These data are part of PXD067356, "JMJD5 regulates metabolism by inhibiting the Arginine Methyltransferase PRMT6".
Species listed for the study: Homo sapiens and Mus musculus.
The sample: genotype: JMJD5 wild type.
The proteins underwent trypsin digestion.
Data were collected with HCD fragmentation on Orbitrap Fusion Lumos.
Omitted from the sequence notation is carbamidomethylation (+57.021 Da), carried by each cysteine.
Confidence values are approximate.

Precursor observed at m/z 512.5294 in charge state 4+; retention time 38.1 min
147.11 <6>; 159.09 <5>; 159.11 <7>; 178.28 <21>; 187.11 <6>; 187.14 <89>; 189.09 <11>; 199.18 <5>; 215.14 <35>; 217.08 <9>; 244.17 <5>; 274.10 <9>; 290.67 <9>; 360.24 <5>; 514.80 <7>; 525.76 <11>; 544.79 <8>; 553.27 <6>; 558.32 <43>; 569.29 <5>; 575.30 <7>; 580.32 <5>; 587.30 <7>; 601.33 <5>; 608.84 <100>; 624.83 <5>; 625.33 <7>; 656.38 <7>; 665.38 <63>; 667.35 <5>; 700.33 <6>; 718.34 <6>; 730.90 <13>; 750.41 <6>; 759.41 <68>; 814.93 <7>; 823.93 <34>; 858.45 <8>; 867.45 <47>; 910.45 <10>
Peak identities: 147.11 [y1], 159.09 [y4^3+], 187.11 [y2-NH3], 187.14 [a2], 189.09 [internal TS], 215.14 [b2], 217.08 [internal SE], 274.10 [internal SEG], 360.24 [y3], 514.80 [y9^2+], 558.32 [y10^2+], 569.29 [b6-H2O], 587.30 [b6], 608.84 [y11^2+], 656.38 [y12-H2O^2+], 665.38 [y12^2+], 700.33 [b7-H2O], 718.34 [b7], 730.90 [y13^2+], 750.41 [y14-H2O^2+], 759.41 [y7], 814.93 [y15-H2O^2+], 823.93 [y15^2+], 858.45 [y16-H2O^2+], 867.45 [y16^2+]
Peptide call: TLVSEGMLTSLRANVDRGK [99%]
Modified residues: none | Molecular formula: C85H151N27O29S | Share of listed intensity explained: 84% | Bond coverage: 12 of 18 | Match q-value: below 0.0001 | Neutral mass: 2046.088 Da | Order not fixed by the main ion series: T1-L2, E5-G6, L11-R12, A13-V15, R17-G18